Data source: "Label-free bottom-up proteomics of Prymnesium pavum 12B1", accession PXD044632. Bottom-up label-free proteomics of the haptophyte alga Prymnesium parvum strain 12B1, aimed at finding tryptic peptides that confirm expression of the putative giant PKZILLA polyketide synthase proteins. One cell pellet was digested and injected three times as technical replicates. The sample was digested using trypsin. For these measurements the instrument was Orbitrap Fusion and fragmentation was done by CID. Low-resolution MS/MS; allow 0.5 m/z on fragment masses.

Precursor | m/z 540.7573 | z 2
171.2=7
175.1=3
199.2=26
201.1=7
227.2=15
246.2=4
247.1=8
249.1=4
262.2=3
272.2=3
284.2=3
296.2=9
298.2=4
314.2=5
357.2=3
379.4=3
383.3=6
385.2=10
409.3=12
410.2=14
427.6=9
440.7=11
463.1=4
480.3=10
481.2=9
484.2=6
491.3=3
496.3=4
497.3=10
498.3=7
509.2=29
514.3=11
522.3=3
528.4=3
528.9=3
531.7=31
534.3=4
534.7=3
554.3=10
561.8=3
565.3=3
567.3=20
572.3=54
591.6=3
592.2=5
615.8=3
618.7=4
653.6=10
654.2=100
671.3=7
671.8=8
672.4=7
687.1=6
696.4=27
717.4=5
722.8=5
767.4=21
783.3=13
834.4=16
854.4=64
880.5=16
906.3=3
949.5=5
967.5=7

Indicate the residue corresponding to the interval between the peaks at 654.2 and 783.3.
Peak-to-peak difference 129.1; matches glutamate (E), residue mass 129.0.

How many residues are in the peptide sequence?
9 residues.

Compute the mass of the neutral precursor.
The value is 1079.500 Da, the product of (m/z − 1.00728) and 2.

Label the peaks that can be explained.
175.1 is y1; 379.4 is y3; 654.2 is y5; 783.3 is y6; 854.4 is y7; 427.6 is y7(2+); 967.5 is y8; 484.2 is y8(2+); 227.2 is b2; 298.2 is b3; 906.3 is b8; 949.5 is y8-H2O; 409.3 is b4-H2O; 199.2 is a2; 531.7 is p-H2O(2+)

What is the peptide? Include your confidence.
LLAEC[Carbamidomethyl]DGFR
P(correct): 99%
Other possibilities: none close

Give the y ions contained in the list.
y1, y3, y5, y6, y7 and y8.

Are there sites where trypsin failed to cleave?
Count: 0.

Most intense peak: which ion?
The ion observed at m/z 654.2 is y5. It represents the last 5 residues (CDGFR), charge 1+.

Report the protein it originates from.
Uncharacterized protein (AB1Y20_016408, A0AB34IF34), residues 224 to 232.